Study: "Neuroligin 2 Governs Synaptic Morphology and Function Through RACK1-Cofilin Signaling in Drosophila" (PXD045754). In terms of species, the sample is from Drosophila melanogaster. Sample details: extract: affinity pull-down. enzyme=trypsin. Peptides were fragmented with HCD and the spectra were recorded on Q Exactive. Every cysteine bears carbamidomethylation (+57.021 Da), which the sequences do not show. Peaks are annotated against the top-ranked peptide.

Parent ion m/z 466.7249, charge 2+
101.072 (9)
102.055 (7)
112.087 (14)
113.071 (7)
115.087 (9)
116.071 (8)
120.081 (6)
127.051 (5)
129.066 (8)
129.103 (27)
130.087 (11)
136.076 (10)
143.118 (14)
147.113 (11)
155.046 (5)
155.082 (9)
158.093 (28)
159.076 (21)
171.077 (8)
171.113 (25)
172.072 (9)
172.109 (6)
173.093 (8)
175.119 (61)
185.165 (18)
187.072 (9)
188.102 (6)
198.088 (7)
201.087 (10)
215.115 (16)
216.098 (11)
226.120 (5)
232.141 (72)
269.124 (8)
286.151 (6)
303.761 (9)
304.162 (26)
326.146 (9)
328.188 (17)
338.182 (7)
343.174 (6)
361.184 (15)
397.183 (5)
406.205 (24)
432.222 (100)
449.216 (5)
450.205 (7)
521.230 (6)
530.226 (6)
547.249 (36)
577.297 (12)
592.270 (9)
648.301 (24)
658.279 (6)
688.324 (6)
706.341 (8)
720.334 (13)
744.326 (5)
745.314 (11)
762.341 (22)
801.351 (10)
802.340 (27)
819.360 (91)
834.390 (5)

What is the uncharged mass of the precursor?
Taking the proton mass 1.00728 off the m/z and then multiplying by 2 gives 931.435 Da.

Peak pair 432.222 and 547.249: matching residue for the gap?
The spacing of 115.027 matches aspartate (D), whose residue mass is 115.027.

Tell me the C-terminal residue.
Residue: arginine (R).

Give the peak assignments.
y1 175.119; y2 232.141; y3 361.184; y4 432.222; y5 547.249; y6 648.301; y7 762.341; y8 819.360; b2 171.113; y1-NH3 158.093; y2-NH3 215.115; y3-H2O 343.174; y5-NH3 530.226; y7-H2O 744.326; y7-NH3 745.314; y8-H2O 801.351; y8-NH3 802.340; a2 143.118; DA-CO internal 159.076; GN internal 172.072; AE-CO internal 173.093; DA internal 187.072; NT-CO internal 188.102; NT-H2O internal 198.088; AE internal 201.087; NT internal 216.098; imm E 102.055; imm R-NH3 112.087

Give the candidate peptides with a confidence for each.
IGNTDAEGR [99%]

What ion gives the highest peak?
The peak at m/z 432.222 is the ion y4, which here means the last 4 residues (AEGR), charge 1+.

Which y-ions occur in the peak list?
y1, y2, y3, y4, y5, y6, y7 and y8.